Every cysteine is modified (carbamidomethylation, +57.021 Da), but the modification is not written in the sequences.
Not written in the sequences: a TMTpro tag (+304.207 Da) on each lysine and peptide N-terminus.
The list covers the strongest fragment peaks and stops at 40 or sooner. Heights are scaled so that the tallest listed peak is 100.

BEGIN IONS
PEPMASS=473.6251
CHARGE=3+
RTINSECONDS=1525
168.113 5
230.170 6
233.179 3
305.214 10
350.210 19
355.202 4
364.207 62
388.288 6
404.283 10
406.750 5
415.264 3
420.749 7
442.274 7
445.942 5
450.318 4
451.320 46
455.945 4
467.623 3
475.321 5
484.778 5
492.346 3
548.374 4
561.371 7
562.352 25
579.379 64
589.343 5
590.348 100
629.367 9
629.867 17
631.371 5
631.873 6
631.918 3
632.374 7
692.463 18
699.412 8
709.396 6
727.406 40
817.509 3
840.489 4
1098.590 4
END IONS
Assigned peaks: 451.320 is y1, 579.379 is y2, 692.463 is y3, 415.264 is y4^2, 404.283 is b1, 475.321 is b2, 590.348 is b3, 727.406 is b4, 364.207 is b4^2, 840.489 is b5, 420.749 is b5^2, 484.778 is b6^2, 561.371 is y2-18, 406.750 is y4-17^2, 709.396 is b4-18, 355.202 is b4-18^2, 562.352 is a3, 699.412 is a4, 467.623 is prec-18^3, 305.214 is intact tag
Best match: VADHIQK
How sure: 99%
Calculated mass: 1417.8538 Da; Mass error: -0.3 ppm; Matched intensity: 77%; Bond coverage: 6 of 6; Measured neutral mass: 1417.853 Da; Specificity: one end was not made by the enzyme

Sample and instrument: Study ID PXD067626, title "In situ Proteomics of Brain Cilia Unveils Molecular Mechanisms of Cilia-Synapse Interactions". The specimen is from Mus musculus. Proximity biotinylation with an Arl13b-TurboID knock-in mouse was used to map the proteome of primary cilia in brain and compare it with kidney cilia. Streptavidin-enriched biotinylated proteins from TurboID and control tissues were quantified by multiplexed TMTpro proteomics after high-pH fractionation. Conditions of this sample: extract: streptavidin-enriched biotinylated proteins; fraction: fraction 6. enzyme=trypsin. These are HCD spectra.